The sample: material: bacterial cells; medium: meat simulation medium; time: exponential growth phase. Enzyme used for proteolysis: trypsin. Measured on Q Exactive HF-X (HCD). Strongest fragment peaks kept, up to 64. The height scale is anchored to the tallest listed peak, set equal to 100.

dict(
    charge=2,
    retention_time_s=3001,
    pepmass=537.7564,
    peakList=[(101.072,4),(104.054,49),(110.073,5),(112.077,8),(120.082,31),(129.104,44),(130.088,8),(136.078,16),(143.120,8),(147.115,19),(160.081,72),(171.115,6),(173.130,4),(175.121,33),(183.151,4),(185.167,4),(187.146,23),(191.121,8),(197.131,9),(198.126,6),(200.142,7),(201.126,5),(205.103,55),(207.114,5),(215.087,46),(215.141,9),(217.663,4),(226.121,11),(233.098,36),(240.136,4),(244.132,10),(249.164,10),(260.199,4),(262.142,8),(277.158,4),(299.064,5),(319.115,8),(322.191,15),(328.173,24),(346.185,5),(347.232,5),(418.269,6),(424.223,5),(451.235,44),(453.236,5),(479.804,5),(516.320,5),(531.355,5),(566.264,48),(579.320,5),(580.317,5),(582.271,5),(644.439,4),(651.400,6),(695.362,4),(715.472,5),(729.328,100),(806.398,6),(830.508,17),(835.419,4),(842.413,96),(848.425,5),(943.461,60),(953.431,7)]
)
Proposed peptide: MTLYDFER
Reliability: 99%
Modifications: none | Molecular formula: C48H71N11O15S | Calculated mass: 1073.4852 Da | Precursor error: +12.1 ppm | Matched intensity: 64% | Bonds covered: 6 of 7 | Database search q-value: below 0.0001 | Residues the ladder does not order: F6-E7
Ion assignments: {"104.054": "imm. M", "120.082": "imm. F", "136.078": "imm. Y", "175.121": "y1", "187.146": "int(TL-CO)", "197.131": "int(TL-H2O)", "205.103": "a2", "215.087": "b2-H2O", "215.141": "int(TL)", "233.098": "b2", "249.164": "int(LY-CO)", "277.158": "int(LY)", "328.173": "b3-H2O", "346.185": "b3", "451.235": "y3", "566.264": "y4", "729.328": "y5", "842.413": "y6", "943.461": "y7"}